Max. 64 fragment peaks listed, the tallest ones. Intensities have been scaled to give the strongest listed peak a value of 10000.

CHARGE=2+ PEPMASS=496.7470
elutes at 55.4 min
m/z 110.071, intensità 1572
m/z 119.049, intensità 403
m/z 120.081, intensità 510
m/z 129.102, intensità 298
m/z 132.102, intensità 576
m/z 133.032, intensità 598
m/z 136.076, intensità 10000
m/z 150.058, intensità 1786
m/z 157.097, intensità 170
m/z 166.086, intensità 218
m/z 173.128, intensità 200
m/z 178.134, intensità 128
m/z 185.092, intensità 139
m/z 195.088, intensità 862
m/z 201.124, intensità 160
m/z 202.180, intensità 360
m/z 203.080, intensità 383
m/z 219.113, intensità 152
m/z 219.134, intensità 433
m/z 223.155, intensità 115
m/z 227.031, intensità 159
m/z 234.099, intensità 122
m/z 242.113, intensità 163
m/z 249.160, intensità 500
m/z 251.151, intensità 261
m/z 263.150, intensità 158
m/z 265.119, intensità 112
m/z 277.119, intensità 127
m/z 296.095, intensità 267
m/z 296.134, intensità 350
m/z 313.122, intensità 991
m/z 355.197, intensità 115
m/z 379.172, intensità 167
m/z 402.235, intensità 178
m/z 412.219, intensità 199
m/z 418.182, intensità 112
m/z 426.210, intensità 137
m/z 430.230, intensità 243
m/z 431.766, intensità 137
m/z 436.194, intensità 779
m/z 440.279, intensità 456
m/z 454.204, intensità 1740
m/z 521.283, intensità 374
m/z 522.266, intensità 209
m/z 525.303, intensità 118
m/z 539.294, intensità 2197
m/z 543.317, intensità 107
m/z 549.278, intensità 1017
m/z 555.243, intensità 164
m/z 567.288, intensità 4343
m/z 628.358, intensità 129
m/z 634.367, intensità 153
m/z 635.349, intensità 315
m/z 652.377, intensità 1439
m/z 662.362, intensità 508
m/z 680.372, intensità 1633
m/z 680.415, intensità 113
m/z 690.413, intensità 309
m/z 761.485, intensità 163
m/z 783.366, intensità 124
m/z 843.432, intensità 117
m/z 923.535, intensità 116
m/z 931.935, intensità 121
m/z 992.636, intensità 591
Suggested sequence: HGTTGILYM
Confidence: high
Other possibilities: none in contention
PTMs: none; Matched intensity: 73%; Backbone bonds with an ion: 6 of 8; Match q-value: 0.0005; Protein: MAL-like protein (MALL, Q13021); Residues: 96-104
Explained peaks: y(1) at 150.058 | y(2) at 313.122 | y(3) at 426.210 | y(4) at 539.294 | b(2) at 195.088 | b(3) at 296.134 | b(5) at 454.204 | b(6) at 567.288 | b(7) at 680.372 | b(8) at 843.432 | y(4)-H2O at 521.283 | b(4)-H2O at 379.172 | b(5)-H2O at 436.194 | b(6)-H2O at 549.278 | b(7)-H2O at 662.362 | a(7) at 652.377 | imm H at 110.071 | imm Y at 136.076

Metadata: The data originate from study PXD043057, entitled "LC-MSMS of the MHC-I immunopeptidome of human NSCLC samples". Source organism: Homo sapiens. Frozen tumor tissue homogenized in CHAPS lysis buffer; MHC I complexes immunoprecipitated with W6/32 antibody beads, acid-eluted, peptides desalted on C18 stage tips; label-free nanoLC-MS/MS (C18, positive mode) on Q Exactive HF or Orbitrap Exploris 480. The sample: material: lung tumor tissue; clinical group: non-small cell lung carcinoma; extract: MHC class I immunoprecipitation (W6/32), eluted peptides. Protease: none.